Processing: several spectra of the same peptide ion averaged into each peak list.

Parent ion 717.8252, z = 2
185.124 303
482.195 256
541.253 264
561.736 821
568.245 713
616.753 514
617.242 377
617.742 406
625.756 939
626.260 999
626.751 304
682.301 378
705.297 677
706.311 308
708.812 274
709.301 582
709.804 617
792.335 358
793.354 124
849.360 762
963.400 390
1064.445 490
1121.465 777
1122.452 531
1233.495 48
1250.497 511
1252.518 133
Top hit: ALEGTNGSHFMDR
Conf.: almost certain
Elemental formula: C59H91N19O21S
Calculated monoisotopic mass: 1433.6358 Da
Order not fixed by the main ion series: F10-R13
Peaks accounted for:
- 185.12: b2
- 482.20: y8++
- 568.25: y4
- 616.75: y11-H2O++
- 617.24: y11-NH3++
- 617.74: y11-NH3++ iso1
- 625.76: y11++
- 626.26: b7-NH3
- 682.30: y12++
- 705.30: y5
- 706.31: y5 iso1
- 708.81: p-H2O++
- 709.30: p-NH3++
- 709.80: p-NH3++ iso1
- 792.34: y6
- 849.36: y7
- 963.40: y8
- 1064.45: y9
- 1121.47: y10
- 1122.45: y10 iso1
- 1233.50: y11-NH3
- 1250.50: y11

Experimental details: The biological source of the sample is Zea mays. Fragmentation = CID.